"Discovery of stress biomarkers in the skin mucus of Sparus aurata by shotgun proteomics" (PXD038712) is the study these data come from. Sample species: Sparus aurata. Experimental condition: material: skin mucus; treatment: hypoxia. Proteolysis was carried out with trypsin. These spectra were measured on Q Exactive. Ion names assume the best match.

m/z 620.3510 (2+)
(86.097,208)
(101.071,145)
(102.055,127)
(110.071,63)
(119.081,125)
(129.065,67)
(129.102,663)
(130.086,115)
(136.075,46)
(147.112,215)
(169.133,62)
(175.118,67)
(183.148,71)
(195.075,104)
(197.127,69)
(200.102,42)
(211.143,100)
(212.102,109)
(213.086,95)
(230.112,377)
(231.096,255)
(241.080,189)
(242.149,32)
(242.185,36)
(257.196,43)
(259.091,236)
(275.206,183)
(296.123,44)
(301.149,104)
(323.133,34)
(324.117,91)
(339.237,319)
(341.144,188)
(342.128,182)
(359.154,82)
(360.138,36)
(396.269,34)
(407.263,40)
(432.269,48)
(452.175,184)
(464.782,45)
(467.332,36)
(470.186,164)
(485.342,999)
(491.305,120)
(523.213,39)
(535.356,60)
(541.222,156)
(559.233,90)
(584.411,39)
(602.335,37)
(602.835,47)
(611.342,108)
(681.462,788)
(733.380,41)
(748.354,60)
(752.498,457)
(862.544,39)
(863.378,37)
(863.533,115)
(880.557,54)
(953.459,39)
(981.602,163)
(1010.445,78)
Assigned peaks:
m/z 147.112: y1
m/z 275.206: y2
m/z 485.342: y4
m/z 584.411: y5
m/z 681.462: y6
m/z 752.498: y7
m/z 880.557: y8
m/z 981.602: y9
m/z 491.305: y9²⁺
m/z 259.091: b2
m/z 360.138: b3
m/z 559.233: b5
m/z 129.102: y1-H2O
m/z 130.086: y1-NH3
m/z 257.196: y2-H2O
m/z 467.332: y4-H2O
m/z 863.533: y8-NH3
m/z 432.269: y8-NH3²⁺
m/z 241.080: b2-H2O
m/z 342.128: b3-H2O
m/z 470.186: b4-H2O
m/z 541.222: b5-H2O
m/z 102.055: a1
m/z 231.096: a2
m/z 611.342: prec-H2O²⁺
m/z 169.133: internal PV-CO
m/z 183.148: internal PL-CO
m/z 197.127: internal PV
m/z 200.102: internal QA
m/z 211.143: internal PL
m/z 212.102: internal TQ-H2O
m/z 230.112: internal TQ
m/z 242.185: internal LK
m/z 301.149: internal TQA
m/z 339.237: internal PLK
m/z 341.144: internal ETQ-H2O
m/z 359.154: internal ETQ
m/z 407.263: internal PVPL
m/z 535.356: internal PVPLK
m/z 86.097: imm L/I
m/z 101.071: imm Q
Possible peptides:
1. EETQAPVPLKK (high, 99%)
Formula: C55H94N14O18 | Monoisotopic mass: 1238.6871 Da | Precursor error: +0.3 ppm | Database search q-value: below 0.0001 | Protein match: SERPINE1 mRNA binding protein 1a (SERBP1, A0A671W122) | Precursor neutral mass: 1238.687 Da